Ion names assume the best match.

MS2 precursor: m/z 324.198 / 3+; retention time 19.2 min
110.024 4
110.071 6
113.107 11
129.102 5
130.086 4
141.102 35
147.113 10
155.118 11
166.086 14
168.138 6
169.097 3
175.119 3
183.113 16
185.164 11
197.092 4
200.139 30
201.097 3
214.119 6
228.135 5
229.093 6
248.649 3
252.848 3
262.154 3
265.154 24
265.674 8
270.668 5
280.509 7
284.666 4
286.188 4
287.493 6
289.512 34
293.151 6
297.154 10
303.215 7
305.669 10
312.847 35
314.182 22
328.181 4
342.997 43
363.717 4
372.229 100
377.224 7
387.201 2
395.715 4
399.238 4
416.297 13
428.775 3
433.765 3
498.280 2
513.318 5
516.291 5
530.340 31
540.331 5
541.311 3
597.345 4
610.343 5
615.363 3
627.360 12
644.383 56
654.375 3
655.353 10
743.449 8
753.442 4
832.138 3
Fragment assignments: 147.113 -> y1, 303.215 -> y2, 416.297 -> y3, 530.340 -> y4, 265.674 -> y4 2+, 644.383 -> y5, 743.449 -> y6, 372.229 -> y6 2+, 428.775 -> y7 2+, 228.135 -> b2, 129.102 -> y1-H2O, 130.086 -> y1-NH3, 286.188 -> y2-NH3, 513.318 -> y4-NH3, 627.360 -> y5-NH3, 314.182 -> y5-NH3 2+, 363.717 -> y6-NH3 2+, 200.139 -> a2, 201.097 -> internal-NN-CO, 214.119 -> internal-VN, 229.093 -> internal-NN, 498.280 -> internal-NNLR
Suggested sequence: NLVNNLRK - secure, 99%
Share of listed intensity explained: 47%; Cleavages seen: 7 of 7; Taxon: Homo sapiens; Neutral mass: 969.572 Da; Order taken from the database: none

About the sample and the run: Sample: Homo sapiens. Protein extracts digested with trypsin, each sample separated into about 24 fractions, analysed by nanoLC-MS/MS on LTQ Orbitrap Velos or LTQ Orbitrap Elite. The proteins were cleaved with trypsin. The fragments were produced by HCD.